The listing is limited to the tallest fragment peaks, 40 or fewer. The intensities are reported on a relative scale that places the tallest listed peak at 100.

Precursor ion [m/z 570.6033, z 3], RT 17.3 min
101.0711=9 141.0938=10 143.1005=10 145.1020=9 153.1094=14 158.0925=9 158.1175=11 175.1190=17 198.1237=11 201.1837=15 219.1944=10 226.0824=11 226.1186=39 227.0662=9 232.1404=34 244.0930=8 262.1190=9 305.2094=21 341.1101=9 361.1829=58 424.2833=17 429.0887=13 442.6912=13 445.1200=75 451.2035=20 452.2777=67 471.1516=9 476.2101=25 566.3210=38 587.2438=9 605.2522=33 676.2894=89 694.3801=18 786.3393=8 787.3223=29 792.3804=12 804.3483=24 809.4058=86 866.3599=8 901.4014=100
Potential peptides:
1) (itraq8)-FNQDPQAEDEGR (almost certain)
Formula: C64[13C]7H108N21[15N]O27 | Mass error: -4.6 ppm | Measured neutral mass: 1708.788 Da | Order taken from the database: none
Fragment annotation: 101.07: Imm-Q | 158.09: y1-NH3 | 175.12: y1 | 198.12: internal PQ-CO | 226.12: internal PQ | 232.14: y2 | 244.09: internal QD | 305.21: intact tag | 361.18: y3 | 424.28: a1 | 442.69: y8-NH3(2+) | 451.20: y8(2+) | 452.28: b1 | 476.21: y4 | 566.32: b2 | 587.24: y5-H2O | 605.25: y5 | 676.29: y6 | 694.38: b3 | 786.34: y7-H2O | 787.32: y7-NH3 | 792.38: b4-NH3 | 804.35: y7 | 809.41: b4 | 901.40: y8

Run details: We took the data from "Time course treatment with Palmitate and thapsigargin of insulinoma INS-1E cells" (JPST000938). The sample material stems from Rattus rattus. Peptides were generated by digestion with trypsin. Spectra were acquired by HCD fragmentation; the instrument was LTQ Orbitrap Velos.